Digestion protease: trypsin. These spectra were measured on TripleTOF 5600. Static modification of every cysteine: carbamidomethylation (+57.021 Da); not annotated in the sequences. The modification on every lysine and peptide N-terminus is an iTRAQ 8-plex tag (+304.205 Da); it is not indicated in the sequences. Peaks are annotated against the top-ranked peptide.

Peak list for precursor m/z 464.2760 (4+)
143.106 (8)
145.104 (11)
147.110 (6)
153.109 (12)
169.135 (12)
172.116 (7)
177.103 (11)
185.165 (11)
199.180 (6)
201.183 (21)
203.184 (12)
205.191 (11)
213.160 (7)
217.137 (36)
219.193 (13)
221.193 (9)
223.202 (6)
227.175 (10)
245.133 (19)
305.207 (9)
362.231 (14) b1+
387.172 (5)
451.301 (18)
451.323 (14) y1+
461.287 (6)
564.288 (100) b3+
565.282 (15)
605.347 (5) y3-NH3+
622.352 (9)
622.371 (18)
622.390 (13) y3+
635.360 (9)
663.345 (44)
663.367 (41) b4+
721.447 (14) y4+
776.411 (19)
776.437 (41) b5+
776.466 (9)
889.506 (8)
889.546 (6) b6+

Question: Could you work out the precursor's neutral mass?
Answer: 1853.075 Da; that is (m/z − 1.00728) times 4.

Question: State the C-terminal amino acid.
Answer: Lysine (K)

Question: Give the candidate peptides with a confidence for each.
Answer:
- GSDVIIMLVGNK [very strong, 99%]

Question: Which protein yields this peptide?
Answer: RAB6B, member RAS oncogene family (RAB41, A0ABI7XWP6), residues 134 to 145 (not unique: other genes encoding it, 1).

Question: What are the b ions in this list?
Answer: b1, b3, b4, b5 and b6.

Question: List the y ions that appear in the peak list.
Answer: y1, y3 and y4.